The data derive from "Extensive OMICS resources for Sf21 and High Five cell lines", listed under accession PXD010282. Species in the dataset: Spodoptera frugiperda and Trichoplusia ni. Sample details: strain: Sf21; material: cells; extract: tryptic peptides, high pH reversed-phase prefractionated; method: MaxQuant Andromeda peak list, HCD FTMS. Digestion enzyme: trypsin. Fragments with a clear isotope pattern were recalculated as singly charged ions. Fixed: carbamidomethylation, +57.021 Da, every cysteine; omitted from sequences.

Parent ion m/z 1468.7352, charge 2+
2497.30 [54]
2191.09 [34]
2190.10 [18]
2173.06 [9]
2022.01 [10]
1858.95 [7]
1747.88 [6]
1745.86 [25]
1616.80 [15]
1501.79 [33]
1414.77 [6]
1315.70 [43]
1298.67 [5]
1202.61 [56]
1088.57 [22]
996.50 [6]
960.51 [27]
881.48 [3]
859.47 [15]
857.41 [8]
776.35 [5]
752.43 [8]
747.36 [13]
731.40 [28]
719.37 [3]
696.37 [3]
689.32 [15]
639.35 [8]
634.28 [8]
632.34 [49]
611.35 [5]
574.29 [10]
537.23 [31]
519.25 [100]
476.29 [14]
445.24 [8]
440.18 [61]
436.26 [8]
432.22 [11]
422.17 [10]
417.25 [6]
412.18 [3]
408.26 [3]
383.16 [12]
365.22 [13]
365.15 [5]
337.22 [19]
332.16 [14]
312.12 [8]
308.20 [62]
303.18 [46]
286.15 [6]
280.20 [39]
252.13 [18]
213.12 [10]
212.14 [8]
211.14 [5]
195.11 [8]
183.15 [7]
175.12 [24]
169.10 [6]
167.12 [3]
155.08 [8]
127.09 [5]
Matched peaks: y1 +R (175.12), y2 +Q (303.18), y3 +E (432.22), y4 +S (519.25), y5 +I (632.34), y6 +V (731.40), y7 +Q (859.47), y8 +T (960.51), y9 +Q (1088.57), y10 +N (1202.61), y11 +L (1315.70), y12 +V (1414.77), y13 +S (1501.79), y15 +ED (1745.86), y16 +I (1858.95), y17 +Y (2022.01), y19 +PA (2190.10), y22 +PPL (2497.30), b3 +[-17.0265]-QEA (312.12), b4 +A (383.16), b5 +G (440.18), b6 +P (537.23), b7 +P (634.28), b8 +L (747.36), y2-NH3 (286.15), y11-NH3 (1298.67), y19-NH3 (2173.06), b4-H2O (365.15), b5-H2O (422.17), a5 (412.18), a8 (719.37), int(GP-CO) (127.09), int(GP) (155.08), int(PP-CO) (167.12), int(PA) (169.10), int(PL-CO) (183.15), int(PP) (195.11), int(PL) (211.14), int(GPP) (252.13), int(PPL) (308.20), int(PAY) (332.16), int(GPPL) (365.22), int(LPAY) (445.24), int(PPLPA) (476.29), int(PAYIE) (574.29), int(PPLPAY) (639.35), int(PAYIED) (689.32)
Rank 1: [-17.0265]-QEAAGPPLPAYIEDSVLNQTQVISEQR (0.99)
Chemical formula: C128H202N34O45
Share of listed intensity explained: 84%
Cleavages seen: 22 of 26
Taxon: Spodoptera frugiperda
Observed mass: 2935.456 Da
Residues whose order the peaks leave open: Q1-A3, P9-A10, E13-D14